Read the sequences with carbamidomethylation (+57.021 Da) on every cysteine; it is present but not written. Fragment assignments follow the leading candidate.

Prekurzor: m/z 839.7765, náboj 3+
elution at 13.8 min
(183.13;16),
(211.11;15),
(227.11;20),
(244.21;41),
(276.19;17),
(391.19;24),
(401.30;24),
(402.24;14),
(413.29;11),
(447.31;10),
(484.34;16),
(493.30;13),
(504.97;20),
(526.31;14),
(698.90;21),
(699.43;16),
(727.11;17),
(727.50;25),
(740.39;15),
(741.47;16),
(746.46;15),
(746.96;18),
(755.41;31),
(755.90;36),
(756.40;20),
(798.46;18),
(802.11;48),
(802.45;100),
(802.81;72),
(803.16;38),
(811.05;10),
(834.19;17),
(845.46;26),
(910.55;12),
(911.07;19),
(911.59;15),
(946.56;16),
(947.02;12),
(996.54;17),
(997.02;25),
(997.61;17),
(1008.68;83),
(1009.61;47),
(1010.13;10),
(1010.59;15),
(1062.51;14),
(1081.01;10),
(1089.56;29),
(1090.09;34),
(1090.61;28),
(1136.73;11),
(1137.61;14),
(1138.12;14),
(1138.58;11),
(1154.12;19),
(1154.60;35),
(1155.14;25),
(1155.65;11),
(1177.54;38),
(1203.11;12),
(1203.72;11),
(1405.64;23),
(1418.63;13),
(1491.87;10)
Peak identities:
802.45  y23(3+)
1008.68  y10
1009.61  y10+i
244.21  y2
755.41  b14(2+)
1089.56  y21(2+)
997.02  y19(2+)
727.50  y7
504.97  y10(2+) or b10-H2O(2+)
1154.12  y22(2+)
798.46  y8
727.11  y21(3+)
834.19  p-H2O(3+)
741.47  a8
183.13  a2
484.34  y5-NH3
211.11  b2
911.59  y9
746.46  y14(2+) or b14-H2O(2+)
526.31  b5
1137.61  b22(2+)
1203.11  y23(2+)
910.55  y17(2+)
1136.73  y11
1491.87  y14
Leading candidate: LPEGETAAEKPEEKPIAPEVSAPK
Match probability: 99%
Other possibilities: n/a
Modifications: none
Chemical formula: C111H181N27O39
Theoretical neutral mass: 2516.3010 Da
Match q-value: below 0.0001
Protein: Cytochrome b/b6 domain (Nmar_1543, A9A4Y5)
Protein's organism: Nitrosopumilus maritimus
Order not shown by the fragments: G4-E5, T6-A7, A8-K10, P11-E13, P18-A22, P23-K24

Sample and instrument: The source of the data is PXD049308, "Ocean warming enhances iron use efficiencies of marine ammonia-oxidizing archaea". Species of origin: Nitrosopumilus maritimus SCM1. Experimental condition: strain: SCM1; material: whole cells; medium: trace metal clean medium with 1 mM ammonia. The enzyme used for digestion was trypsin. The spectra were recorded on Orbitrap Fusion. Fragments were measured at unit resolution, so match them within 0.5 m/z.